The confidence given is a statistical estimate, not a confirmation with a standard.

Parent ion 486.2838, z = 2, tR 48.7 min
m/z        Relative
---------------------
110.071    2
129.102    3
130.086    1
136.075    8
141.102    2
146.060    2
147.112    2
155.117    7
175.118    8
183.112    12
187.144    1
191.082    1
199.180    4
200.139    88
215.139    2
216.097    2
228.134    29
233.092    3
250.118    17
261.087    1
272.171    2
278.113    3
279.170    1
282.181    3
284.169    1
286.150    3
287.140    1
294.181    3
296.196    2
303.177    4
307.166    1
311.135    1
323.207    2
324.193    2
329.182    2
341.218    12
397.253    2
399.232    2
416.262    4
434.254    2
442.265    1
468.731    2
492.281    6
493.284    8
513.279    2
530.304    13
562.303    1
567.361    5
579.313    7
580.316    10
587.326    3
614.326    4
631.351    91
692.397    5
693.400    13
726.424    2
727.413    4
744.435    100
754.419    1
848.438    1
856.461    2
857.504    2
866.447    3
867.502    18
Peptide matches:
1. NLITNLQR 99%
Calculated monoisotopic mass: 970.5560 Da
Precursor error: -3.0 ppm
Share of listed intensity explained: 69%
Cleavages seen: 6 of 7
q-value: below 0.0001
Species: Homo sapiens
Order taken from the database: N1-L2
What each peak is: y1 = 175.118, internal IT-CO = 187.144, a2 = 200.139, internal IT = 215.139, internal TN = 216.097, b2 = 228.134, y2-NH3 = 286.150, y2 = 303.177, b3-H2O = 323.207, b3-NH3 = 324.193, internal ITN = 329.182, b3 = 341.218, y3-NH3 = 399.232, y3 = 416.262, b4 = 442.265, y4-NH3 = 513.279, y4 = 530.304, y5-NH3 = 614.326, y5 = 631.351, y6-H2O = 726.424, y6-NH3 = 727.413, y6 = 744.435

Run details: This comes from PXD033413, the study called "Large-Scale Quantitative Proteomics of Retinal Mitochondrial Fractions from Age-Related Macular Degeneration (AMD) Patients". The biological source of the sample is Homo sapiens. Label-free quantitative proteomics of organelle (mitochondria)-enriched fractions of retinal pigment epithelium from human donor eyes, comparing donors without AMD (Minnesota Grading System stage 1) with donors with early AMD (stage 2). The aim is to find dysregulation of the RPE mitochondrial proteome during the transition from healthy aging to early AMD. Experimental condition: material: retinal pigment epithelium, organelle-enriched fraction; clinical group: no AMD (Minnesota Grading System stage 1). Protein digestion was performed with trypsin. Which instrument? Orbitrap Fusion Lumos.